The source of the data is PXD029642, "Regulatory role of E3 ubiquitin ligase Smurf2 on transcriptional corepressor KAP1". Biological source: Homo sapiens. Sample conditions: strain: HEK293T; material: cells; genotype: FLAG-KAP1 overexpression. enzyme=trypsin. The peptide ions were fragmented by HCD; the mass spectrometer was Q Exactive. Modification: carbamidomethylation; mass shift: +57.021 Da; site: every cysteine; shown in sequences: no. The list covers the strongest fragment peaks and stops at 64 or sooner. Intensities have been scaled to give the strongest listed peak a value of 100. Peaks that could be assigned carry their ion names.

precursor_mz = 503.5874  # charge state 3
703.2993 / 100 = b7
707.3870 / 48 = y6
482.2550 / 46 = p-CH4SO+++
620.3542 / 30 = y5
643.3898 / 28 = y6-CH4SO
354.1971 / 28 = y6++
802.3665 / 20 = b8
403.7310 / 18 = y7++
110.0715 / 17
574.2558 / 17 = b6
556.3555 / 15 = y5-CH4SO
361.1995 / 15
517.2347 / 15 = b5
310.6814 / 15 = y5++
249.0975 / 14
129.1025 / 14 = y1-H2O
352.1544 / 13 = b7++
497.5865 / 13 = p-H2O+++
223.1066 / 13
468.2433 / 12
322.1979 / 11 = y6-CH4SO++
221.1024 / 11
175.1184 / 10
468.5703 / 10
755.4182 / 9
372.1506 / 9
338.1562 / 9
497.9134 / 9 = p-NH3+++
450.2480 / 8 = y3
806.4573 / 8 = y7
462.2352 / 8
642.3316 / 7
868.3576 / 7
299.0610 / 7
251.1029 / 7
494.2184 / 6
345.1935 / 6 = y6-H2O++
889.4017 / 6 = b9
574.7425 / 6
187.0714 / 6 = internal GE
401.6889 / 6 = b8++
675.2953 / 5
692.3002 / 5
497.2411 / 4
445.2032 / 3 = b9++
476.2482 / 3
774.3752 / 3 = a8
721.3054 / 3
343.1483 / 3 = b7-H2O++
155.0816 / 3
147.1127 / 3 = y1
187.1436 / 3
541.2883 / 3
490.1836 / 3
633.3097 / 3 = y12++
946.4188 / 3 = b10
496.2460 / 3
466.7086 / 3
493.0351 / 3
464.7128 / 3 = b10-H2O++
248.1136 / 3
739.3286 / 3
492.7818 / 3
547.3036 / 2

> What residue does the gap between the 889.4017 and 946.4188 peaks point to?
A residue mass of 57.0215, that of glycine (G), matches the observed gap of 57.0171.

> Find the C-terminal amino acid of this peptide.
Lysine (K).

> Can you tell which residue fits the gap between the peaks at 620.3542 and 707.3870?
A gap of 87.0328 fits serine (S), residue mass 87.0320.

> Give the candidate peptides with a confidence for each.
SRSGEGEVSGLM(+15.99)RK (almost certain, 99%)

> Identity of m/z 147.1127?
Peak m/z 147.1127 -> y1: the last residue (K), charge 1+.

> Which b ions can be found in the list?
b5, b6, b7, b8, b9 and b10.

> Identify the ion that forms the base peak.
m/z: 703.2993 | Ion: b7 | Description: the first 7 residues (SRSGEGE), charge 1+

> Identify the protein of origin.
Transcription intermediary factor 1-beta (TRIM28, Q13263), residues 471 to 484.